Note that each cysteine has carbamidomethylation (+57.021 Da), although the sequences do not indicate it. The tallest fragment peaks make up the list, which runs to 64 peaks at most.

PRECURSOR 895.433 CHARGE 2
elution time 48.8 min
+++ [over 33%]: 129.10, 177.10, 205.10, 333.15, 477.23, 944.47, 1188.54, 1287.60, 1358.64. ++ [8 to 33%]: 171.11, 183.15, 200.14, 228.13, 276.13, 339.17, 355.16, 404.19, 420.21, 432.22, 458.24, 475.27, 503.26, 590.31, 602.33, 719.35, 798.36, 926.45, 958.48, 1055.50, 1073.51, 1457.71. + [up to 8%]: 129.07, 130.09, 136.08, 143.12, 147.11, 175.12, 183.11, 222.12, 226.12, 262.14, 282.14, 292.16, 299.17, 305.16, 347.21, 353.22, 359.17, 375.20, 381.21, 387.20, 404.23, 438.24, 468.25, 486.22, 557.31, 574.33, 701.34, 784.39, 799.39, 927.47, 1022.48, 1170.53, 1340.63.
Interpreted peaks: 147.11 [y1 +K] | 262.14 [y2 +D] | 420.21 [y4 +GT] | 477.23 [y5 +G] | 590.31 [y6 +L] | 719.35 [y7 +E] | 944.47 [y9 +PQ] | 1073.51 [y10 +E] | 1188.54 [y11 +D] | 1287.60 [y12 +V] | 1358.64 [y13 +A] | 1457.71 [y14 +V] | 205.10 [b2 +GF] | 333.15 [b3 +Q] | 432.22 [b4 +V] | 503.26 [b5 +A] | 602.33 [b6 +V] | 129.10 [y1-H2O] | 130.09 [y1-NH3] | 701.34 [y7-H2O] | 926.45 [y9-H2O] | 1055.50 [y10-H2O] | 1170.53 [y11-H2O] | 1340.63 [y13-H2O] | 784.39 [y15-H2O²⁺] | 177.10 [a2] | 305.16 [a3] | 404.23 [a4] | 475.27 [a5] | 574.33 [a6] | 143.12 [int VA-CO] | 171.11 [int VA] | 200.14 [int QV-CO] | 226.12 [int PQ] | 228.13 [int QV] | 276.13 [int FQ] | 299.17 [int QVA] | 355.16 [int EPQ] | 375.20 [int FQV] | 468.25 [int PQEL]
ID: GFQVAVDEPQELGGTDK
Confidence: confident, 99%
Modifications: none
Molecular formula: C77H120N20O29
Monoisotopic mass: 1788.8530 Da
Explained intensity: 84%
Bonds covered: 13 of 16
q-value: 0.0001
Source protein: OsmC-like protein (Moth_1892, Q2RH97)

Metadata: Organism of origin: Moorella thermoacetica ATCC 39073. For digestion, trypsin was used. The measurements used Exactive Plus as the mass spectrometer and HCD for fragmentation.